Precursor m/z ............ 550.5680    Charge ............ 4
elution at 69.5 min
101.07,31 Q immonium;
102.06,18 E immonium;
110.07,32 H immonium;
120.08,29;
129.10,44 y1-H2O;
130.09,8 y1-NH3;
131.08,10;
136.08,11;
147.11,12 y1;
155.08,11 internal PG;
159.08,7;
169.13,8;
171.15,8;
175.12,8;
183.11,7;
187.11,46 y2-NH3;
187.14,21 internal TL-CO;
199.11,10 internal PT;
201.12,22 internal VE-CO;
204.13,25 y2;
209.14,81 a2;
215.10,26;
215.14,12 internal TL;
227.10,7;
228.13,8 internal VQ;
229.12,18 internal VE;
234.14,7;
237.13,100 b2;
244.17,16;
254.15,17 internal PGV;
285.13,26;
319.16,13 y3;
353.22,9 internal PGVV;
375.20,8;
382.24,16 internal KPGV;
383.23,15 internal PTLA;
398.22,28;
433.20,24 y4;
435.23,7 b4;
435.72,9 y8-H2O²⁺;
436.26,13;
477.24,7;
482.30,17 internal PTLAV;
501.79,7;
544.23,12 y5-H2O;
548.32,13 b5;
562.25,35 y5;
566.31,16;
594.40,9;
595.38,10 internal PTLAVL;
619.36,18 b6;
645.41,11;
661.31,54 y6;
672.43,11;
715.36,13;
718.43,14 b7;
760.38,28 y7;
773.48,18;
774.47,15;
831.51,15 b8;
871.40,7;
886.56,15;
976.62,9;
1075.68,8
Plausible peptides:
1. HVPTLAVLKPGVVQVVENDGK - confident
PTMs: none; Chemical formula: C99H167N27O29; Theoretical neutral mass: 2198.2423 Da; Share of listed intensity explained: 69%; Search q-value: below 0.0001; Precursor neutral mass: 2198.243 Da

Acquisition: Material from Drosophila melanogaster was analysed. The proteins underwent trypsin digestion. Run on Q Exactive, fragmented with HCD.